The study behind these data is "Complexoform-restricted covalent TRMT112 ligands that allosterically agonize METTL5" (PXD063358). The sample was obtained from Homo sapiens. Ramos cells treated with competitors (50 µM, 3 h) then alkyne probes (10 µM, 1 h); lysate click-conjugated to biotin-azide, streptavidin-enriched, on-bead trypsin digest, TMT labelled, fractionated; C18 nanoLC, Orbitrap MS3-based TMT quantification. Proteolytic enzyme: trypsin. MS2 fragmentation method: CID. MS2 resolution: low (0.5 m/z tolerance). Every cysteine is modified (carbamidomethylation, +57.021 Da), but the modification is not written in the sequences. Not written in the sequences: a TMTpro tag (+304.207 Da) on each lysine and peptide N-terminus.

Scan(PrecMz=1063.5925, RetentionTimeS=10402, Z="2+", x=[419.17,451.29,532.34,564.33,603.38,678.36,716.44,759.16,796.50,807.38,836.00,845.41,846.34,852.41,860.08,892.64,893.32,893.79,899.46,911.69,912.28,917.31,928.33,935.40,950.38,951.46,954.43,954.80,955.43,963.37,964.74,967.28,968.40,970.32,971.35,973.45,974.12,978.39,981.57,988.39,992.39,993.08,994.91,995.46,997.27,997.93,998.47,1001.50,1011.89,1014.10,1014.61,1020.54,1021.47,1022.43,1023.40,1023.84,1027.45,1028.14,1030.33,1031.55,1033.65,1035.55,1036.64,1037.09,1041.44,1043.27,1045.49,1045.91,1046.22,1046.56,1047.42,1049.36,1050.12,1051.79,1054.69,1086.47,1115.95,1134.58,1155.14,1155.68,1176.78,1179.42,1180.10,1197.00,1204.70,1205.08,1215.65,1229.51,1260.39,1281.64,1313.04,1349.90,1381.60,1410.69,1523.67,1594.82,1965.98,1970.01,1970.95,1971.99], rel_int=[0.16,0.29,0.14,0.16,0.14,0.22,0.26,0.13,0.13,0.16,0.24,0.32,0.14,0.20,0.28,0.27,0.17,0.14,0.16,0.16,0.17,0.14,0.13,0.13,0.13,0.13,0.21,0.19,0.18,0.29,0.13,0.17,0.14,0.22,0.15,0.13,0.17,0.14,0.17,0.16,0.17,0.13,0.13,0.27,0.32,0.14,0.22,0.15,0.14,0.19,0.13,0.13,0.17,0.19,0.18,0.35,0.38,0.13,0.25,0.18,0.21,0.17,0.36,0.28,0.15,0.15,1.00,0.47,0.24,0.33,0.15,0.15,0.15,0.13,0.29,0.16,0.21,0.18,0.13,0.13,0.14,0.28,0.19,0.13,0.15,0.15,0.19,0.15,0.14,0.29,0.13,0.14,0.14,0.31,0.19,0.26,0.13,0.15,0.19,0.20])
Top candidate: NIAIEFLTLENEIFR
Chance of being right: 99%
Alternatives: none
Calculated mass: 2125.1744 Da; Precursor error: -1.9 ppm; Share of listed intensity explained: 17%; Cleavages seen: 10 of 14; Measured neutral mass: 2125.170 Da
Labelled peaks:
* 564.33 = y4+
* 678.36 = y5+
* 807.38 = y6+
* 1021.47 = y8+
* 1134.58 = y9+
* 1281.64 = y10+
* 1410.69 = y11+
* 1523.67 = y12+
* 1594.82 = y13+
* 419.17 = b1+
* 532.34 = b2+
* 603.38 = b3+
* 716.44 = b4+
* 845.41 = b5+
* 1054.69 = p-H2O++
* 846.34 = b5+ isotope